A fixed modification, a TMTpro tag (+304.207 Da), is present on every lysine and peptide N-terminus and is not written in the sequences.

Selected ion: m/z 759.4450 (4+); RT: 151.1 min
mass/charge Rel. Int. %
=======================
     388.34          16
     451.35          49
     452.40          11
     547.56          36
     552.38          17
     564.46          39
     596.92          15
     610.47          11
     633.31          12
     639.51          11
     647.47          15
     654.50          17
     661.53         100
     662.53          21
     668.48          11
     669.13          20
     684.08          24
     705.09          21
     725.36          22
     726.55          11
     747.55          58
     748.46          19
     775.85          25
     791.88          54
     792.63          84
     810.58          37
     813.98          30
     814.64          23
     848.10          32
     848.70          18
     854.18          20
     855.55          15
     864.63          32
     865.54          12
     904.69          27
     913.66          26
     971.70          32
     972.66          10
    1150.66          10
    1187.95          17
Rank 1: LDDLFLESFEITDVKPLK
Conf.: highly likely
Competing matches: nothing close
Modified residues: only the fixed ones; Chemical formula: C123[13C]21H231N23[15N]6O40; Error: +1.6 ppm; Explained intensity: 44%; Backbone bonds with an ion: 8 of 17; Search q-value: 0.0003; Neutral mass: 3033.751 Da
Ions assigned:
661.53: y3
451.35: y1
564.46: y2
547.56: y4++
864.63: b12++
971.70: b14++
813.98: b11++
684.08: b9-H2O++
705.09: y7++
662.53: y3 M+1
1187.95: b15++
654.50: y6++
855.55: b12-H2O++
596.92: y5++
452.40: y1 M+1
1150.66: b7

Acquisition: The origin of the sample is Homo sapiens. HEK293T cells were subjected to Torin1 treatment or withdrawal of single amino acids, and newly synthesized proteins were labelled with azidohomoalanine, enriched on streptavidin and quantified by TMTpro 16plex. Sample conditions: strain: HEK293T; material: cultured cells; extract: AHA-labelled newly synthesized proteins, streptavidin enrichment. Cleaved with trypsin. Instrument: Orbitrap Fusion Lumos; fragmentation: CID. Fragment m/z values are accurate only to about 0.5.